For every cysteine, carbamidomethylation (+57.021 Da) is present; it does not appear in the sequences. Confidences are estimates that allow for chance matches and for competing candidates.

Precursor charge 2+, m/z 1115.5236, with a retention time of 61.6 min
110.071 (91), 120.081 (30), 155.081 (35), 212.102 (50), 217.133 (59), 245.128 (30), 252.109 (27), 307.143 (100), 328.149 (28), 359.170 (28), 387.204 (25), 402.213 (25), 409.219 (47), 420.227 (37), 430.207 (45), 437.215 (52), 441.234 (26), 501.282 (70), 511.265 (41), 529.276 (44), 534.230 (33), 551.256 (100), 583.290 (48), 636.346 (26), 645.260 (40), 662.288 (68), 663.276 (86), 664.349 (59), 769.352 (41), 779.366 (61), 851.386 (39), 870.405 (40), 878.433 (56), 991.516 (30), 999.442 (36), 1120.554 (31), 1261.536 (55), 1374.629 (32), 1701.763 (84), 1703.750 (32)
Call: VGAGPFPTELFDETGEYLCK 90%
Modified residues: only the fixed ones | Bond coverage: 9 of 19 | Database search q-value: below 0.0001 | Stretches of unproven order: V1-F6, P7-E9, F11-D12, G15-E16, C19-K20
Assignments:
120.081 F immonium
307.143 y2
328.149 internal-PTE
402.213 y3-H2O
420.227 y3
441.234 internal-PTEL
501.282 a6
511.265 b6-H2O
529.276 b6
583.290 y4
769.352 y6
851.386 y14²⁺
870.405 y7
999.442 y8
1261.536 y10
1374.629 y11
1701.763 y14

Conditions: Peptides were generated by digestion with trypsin. The instrument was Q Exactive, and the fragmentation method was HCD.